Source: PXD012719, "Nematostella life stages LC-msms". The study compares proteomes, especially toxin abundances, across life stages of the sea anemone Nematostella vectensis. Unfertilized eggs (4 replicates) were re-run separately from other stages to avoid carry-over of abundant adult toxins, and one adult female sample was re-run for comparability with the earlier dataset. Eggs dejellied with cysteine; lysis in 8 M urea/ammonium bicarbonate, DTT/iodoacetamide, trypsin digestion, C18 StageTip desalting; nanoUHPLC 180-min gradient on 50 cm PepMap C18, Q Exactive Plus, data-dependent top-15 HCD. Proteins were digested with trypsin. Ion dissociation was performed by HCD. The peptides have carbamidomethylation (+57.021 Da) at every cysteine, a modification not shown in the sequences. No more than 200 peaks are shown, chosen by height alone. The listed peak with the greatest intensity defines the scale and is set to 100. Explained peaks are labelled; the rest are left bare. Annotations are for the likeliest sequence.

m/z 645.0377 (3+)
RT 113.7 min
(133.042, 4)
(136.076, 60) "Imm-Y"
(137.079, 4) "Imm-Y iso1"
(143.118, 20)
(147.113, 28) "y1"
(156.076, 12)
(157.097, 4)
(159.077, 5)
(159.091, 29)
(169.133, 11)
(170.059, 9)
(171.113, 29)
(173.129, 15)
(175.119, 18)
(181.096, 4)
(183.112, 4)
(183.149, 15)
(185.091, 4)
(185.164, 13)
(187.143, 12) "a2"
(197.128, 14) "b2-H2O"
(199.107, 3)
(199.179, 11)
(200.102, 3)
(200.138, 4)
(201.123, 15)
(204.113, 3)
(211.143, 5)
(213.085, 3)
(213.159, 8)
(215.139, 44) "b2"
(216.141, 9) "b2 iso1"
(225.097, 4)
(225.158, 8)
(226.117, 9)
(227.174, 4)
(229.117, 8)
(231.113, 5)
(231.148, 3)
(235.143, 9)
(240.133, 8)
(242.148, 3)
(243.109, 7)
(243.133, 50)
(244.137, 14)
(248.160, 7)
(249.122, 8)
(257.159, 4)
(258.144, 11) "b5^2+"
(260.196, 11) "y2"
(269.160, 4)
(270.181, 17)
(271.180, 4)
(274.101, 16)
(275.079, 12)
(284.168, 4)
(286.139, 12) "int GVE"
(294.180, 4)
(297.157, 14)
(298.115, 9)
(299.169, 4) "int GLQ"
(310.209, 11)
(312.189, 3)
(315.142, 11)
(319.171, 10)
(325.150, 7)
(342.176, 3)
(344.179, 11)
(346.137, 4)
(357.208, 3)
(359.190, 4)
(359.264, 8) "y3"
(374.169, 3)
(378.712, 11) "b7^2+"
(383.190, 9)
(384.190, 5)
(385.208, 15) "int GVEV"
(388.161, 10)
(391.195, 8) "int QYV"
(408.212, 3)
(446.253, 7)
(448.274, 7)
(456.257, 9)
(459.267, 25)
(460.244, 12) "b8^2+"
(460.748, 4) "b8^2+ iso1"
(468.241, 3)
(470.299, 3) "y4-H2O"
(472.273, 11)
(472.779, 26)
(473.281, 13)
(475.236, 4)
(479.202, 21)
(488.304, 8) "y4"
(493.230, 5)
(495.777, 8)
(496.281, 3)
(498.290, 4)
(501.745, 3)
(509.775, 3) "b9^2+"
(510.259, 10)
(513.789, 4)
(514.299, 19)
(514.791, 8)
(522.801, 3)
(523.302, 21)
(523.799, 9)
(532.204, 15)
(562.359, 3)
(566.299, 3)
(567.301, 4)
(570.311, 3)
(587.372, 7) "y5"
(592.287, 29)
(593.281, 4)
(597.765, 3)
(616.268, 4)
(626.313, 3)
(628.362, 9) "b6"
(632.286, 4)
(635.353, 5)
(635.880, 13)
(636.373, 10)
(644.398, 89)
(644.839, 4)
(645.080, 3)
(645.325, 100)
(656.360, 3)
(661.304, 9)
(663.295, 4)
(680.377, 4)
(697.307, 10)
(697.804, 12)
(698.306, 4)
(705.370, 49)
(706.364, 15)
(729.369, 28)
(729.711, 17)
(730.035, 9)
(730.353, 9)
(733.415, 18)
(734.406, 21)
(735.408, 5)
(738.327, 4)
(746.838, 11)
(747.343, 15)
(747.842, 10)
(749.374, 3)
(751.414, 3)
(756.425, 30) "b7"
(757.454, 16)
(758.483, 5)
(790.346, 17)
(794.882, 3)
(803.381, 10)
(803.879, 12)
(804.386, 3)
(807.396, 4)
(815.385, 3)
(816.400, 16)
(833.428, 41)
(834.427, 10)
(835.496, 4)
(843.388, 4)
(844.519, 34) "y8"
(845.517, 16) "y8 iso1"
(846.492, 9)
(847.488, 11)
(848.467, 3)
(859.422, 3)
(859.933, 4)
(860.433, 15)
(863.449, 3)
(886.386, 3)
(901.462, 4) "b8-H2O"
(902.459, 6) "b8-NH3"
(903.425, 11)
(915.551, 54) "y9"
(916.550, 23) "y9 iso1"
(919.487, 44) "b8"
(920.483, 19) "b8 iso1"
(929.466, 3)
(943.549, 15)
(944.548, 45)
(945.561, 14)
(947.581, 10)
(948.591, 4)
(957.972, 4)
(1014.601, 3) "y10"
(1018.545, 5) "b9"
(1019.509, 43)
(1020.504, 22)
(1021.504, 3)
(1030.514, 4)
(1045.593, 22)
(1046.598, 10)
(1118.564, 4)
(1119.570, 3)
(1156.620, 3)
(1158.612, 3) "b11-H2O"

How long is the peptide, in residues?
A total of 18 residues.

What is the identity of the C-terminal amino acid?
Lysine, i.e. K.

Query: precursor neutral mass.
1932.091 Da, obtained as 3 × (m/z − 1.00728).

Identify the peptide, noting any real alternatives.
* LTDKGLQYVASIGVEVLK [almost certain, 99%]
Likely also present: GLVWQLLCGSR [z=2] - b2 (171.113), y1 (175.119), b3 (270.181), y3 (319.171), b4 (456.257), y4 (479.202), y5 (592.287), y6 (705.370), y7 (833.428), y8 (1019.509)